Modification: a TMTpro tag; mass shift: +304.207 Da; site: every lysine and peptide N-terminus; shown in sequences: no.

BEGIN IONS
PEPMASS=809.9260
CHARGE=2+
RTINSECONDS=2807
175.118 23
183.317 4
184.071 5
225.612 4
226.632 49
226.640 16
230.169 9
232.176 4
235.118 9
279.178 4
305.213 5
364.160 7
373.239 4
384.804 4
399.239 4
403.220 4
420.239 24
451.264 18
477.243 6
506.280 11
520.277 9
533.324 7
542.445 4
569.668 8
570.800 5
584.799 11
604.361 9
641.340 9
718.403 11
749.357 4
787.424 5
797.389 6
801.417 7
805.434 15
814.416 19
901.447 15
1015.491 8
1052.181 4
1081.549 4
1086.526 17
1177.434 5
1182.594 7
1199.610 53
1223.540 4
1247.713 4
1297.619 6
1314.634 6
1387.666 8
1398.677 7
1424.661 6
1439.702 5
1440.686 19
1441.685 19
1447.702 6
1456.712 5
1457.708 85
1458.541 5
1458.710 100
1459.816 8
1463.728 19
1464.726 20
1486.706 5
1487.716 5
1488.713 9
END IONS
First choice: DIANSPHELYR
Certainty: 99%
Also possible: none found
Molecular formula: C65[13C]7H112N18[15N]2O22; Intensity explained: 36%; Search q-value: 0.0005; From protein: Collagen alpha-2(VI) chain (Col6a2, Q02788); Measured neutral mass: 1617.837 Da; Residues whose order the peaks leave open: P6-H7
Interpreted peaks: 175.118 (y1), 451.264 (y3), 814.416 (y6), 901.447 (y7), 1015.491 (y8), 1086.526 (y9), 1199.610 (y10), 420.239 (b1), 533.324 (b2), 604.361 (b3), 718.403 (b4), 805.434 (b5), 520.277 (b7++), 584.799 (b8++), 641.340 (b9++), 797.389 (y6-NH3), 1182.594 (y10-NH3), 787.424 (b5-H2O), 801.417 (precursor-NH3++), 364.160 (internal-PHE), 477.243 (internal-PHEL), 305.213 (tag ion)

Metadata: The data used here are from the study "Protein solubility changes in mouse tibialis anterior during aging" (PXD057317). This one is from Mus musculus. The study examines age-related changes in protein solubility (the insoluble proteome) in mouse tibialis anterior muscle. Soluble and insoluble tissue fractions from mice of different ages were labelled with 18-plex TMT, pooled, and fractionated before LC-MS/MS. Proteins were proteolysed with trypsin. Tandem mass spectra were obtained on Orbitrap Exploris 480 by means of HCD fragmentation.